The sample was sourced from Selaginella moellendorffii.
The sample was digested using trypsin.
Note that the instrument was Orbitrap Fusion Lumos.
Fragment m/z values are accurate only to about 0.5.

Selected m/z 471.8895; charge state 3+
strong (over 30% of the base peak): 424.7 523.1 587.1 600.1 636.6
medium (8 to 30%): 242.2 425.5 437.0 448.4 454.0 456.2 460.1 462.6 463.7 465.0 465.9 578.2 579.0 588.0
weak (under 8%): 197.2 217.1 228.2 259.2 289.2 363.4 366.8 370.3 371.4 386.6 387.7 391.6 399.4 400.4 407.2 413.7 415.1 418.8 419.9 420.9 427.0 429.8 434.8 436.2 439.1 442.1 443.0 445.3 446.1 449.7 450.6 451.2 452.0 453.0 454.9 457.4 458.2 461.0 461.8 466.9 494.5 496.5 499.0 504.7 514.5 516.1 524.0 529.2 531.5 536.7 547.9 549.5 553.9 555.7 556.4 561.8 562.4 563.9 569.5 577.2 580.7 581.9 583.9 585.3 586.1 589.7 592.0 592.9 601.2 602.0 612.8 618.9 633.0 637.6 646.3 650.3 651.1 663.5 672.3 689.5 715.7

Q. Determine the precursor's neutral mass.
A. 1412.647 Da [(m/z − 1.00728) × 3].

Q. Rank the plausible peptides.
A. AAVQGM[Oxidation]DGHELGGR [firm, 99%]

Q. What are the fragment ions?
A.
289.2,y3
523.1,y10^2+
587.1,y11^2+
636.6,y12^2+
424.7,y12^3+
448.4,y13^3+
242.2,b3
370.3,b4
465.9,parent-H2O^3+

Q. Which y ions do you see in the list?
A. y3, y10, y11, y12 and y13.

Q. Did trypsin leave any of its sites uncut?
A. No missed sites.

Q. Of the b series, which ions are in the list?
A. b3 and b4.